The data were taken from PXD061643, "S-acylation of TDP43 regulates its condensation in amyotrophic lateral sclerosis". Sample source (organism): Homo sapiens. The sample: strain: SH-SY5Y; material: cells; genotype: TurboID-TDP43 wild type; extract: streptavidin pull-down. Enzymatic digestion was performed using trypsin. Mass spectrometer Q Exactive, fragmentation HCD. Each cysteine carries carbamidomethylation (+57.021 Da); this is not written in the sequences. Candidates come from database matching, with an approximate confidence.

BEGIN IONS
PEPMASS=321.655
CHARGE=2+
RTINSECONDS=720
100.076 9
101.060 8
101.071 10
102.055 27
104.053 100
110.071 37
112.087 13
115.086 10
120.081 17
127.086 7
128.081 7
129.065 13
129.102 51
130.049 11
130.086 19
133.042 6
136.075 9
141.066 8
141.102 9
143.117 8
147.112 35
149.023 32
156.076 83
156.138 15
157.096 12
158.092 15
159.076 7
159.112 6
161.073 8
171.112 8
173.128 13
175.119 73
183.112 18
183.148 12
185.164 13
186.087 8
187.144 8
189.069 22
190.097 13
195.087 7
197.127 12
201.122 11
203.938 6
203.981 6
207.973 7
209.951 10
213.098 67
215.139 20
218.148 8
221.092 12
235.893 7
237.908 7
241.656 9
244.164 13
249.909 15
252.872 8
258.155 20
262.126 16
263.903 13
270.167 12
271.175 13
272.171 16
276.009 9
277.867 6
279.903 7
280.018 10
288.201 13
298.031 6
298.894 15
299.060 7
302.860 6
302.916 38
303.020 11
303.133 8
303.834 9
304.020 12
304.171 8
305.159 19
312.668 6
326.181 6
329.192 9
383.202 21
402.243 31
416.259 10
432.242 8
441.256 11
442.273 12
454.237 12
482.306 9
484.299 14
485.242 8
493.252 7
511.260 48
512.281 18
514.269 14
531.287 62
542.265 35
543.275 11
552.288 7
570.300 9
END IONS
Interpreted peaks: {"156.08": "y1", "213.10": "y2", "326.18": "y3", "383.20": "y4", "454.24": "y5", "511.26": "y6", "189.07": "b2", "195.09": "y2-H2O", "161.07": "a2", "186.09": "internal-GAG", "104.05": "immonium M", "110.07": "immonium H"}
Interpretation: MGAGLGH, probability 99%
Mods: none; Chemical formula: C26H43N9O8S; Matched intensity: 25%; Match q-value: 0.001; Protein match: Heterogeneous nuclear ribonucleoprotein M (HNRNPM, P52272); Organism: Homo sapiens; Cleavage: one end was not made by the enzyme